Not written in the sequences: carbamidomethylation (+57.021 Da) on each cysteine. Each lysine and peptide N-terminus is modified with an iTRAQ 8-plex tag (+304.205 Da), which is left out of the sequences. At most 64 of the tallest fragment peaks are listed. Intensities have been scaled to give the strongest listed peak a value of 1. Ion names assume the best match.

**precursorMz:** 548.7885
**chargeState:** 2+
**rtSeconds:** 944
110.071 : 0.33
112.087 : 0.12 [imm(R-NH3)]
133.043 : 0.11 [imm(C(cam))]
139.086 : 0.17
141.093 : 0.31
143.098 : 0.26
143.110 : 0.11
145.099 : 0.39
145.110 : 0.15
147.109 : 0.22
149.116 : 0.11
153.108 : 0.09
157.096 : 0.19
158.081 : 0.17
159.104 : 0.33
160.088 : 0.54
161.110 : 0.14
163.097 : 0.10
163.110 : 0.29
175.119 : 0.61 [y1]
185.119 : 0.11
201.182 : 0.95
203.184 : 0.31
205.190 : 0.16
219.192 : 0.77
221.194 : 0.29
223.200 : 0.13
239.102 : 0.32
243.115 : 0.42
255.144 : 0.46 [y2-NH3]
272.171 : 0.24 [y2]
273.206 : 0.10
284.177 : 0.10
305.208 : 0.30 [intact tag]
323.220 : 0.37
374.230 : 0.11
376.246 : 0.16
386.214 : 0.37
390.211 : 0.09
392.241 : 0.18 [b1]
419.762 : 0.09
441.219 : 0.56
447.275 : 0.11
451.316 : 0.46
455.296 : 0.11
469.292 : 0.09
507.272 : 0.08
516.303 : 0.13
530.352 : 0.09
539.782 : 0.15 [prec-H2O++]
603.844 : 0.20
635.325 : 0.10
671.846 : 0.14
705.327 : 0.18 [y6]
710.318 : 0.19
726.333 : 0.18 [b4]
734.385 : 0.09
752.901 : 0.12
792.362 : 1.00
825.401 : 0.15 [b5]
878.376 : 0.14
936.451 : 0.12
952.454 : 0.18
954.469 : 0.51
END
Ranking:
  SSSCVPR: long shot

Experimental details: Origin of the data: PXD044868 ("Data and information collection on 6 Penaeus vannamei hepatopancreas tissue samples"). The sample analysed here came from Penaeus vannamei. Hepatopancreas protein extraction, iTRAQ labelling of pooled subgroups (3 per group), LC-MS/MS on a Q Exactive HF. The sample: material: hepatopancreas; treatment: white spot syndrome virus infection; time: 12 h post infection. The proteins underwent trypsin digestion. MS/MS acquired on Q Exactive HF.